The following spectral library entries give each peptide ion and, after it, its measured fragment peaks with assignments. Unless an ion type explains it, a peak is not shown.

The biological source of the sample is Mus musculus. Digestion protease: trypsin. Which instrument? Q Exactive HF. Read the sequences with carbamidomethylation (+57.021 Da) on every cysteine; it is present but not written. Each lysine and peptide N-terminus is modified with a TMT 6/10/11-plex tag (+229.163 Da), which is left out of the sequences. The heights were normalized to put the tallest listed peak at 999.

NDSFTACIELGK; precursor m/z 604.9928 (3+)
102.056 | 55 (immonium E)
120.081 | 302 (immonium F)
133.043 | 269 (immonium C(cam))
215.140 | 67 (int(IE-CO))
230.171 | 487 (cleaved tag)
232.076 | 39 (int(AC))
243.134 | 52 (int(IE))
246.128 | 198 (int(CI-CO))
274.122 | 47 (int(CI))
344.213 | 69 (b1)
376.276 | 358 (y1)
433.298 | 999 (y2)
459.241 | 311 (b2)
528.263 | 79 (b3-H2O)
546.273 | 368 (b3)
546.382 | 496 (y3)
657.414 | 102 (y4-H2O)
665.348 | 169 (a4)
675.330 | 53 (b4-H2O)
675.425 | 349 (y4)
693.342 | 404 (b4)
766.396 | 95 (a5)
776.380 | 320 (b5-H2O)
788.511 | 69 (y5)
794.390 | 382 (b5)
837.432 | 74 (a6)
847.416 | 92 (b6-H2O)
865.428 | 279 (b6)
997.464 | 139 (a7)
1025.457 | 193 (b7)
Assignment confidence: 99%

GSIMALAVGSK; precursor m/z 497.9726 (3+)
104.053 | 89 (immonium M)
143.118 | 78 (int(AV-CO))
157.097 | 19 (int(VG))
157.134 | 29 (int(AL-CO))
171.113 | 20 (int(AV))
185.129 | 34 (int(AL))
230.171 | 265 (cleaved tag)
251.664 | 16 (y3-H2O++)
287.192 | 19 (b1)
346.230 | 32 (a2)
374.225 | 133 (b2)
376.276 | 184 (y1)
459.314 | 115 (a3)
463.309 | 200 (y2)
487.309 | 398 (b3)
502.319 | 58 (y3-H2O)
520.331 | 687 (y3)
590.354 | 65 (a4)
601.389 | 19 (y4-H2O)
618.350 | 756 (b4)
619.400 | 152 (y4)
661.391 | 121 (a5)
689.387 | 999 (b5)
690.439 | 37 (y5)
774.474 | 43 (a6)
802.472 | 189 (b6)
873.509 | 70 (b7)
Assignment confidence: 99%